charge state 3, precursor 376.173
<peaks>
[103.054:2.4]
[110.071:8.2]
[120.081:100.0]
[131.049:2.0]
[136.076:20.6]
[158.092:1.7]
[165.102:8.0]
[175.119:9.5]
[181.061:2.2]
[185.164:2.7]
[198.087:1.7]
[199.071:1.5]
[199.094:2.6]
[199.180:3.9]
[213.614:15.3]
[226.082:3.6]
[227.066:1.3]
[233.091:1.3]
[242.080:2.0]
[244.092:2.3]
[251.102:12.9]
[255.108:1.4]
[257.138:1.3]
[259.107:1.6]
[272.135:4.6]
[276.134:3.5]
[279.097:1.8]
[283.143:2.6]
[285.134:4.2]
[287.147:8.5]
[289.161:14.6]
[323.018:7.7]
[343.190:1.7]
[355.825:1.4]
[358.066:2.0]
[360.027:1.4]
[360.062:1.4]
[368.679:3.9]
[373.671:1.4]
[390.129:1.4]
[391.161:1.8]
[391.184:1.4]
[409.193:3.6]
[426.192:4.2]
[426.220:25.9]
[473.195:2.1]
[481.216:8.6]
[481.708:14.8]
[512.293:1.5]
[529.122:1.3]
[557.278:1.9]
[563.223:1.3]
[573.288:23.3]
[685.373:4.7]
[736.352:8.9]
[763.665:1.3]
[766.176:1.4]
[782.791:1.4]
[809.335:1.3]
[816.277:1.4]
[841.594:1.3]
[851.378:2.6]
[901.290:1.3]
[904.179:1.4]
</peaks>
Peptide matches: {"FQDYFHNR": "very strong"}
Formula: C52H67N15O14
Monoisotopic mass: 1125.4992 Da
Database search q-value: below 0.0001
Stretches of unproven order: F1-Q2
Interpreted peaks: H immonium (110.07); F immonium (120.08); Y immonium (136.08); y1-NH3 (158.09); y1 (175.12); y3++ (213.61); internal QD (244.09); internal DY-CO (251.10); internal FH-CO (257.14); b2-NH3 (259.11); y2-NH3 (272.14); b2 (276.13); internal DY (279.10); internal FH (285.13); y4++ (287.15); y2 (289.16); y5++ (368.68); b3 (391.16); y3-NH3 (409.19); y6++ (426.19); y3 (426.22); y7-H2O++ (481.22); y7-NH3++ (481.71); internal DYFH (563.22); y4 (573.29); y5 (736.35); y6 (851.38)

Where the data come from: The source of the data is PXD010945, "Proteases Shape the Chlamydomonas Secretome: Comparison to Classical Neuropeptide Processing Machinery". Taxonomy: Chlamydomonas reinhardtii. Peptides were generated by digestion with trypsin. Data were collected on Orbitrap Fusion.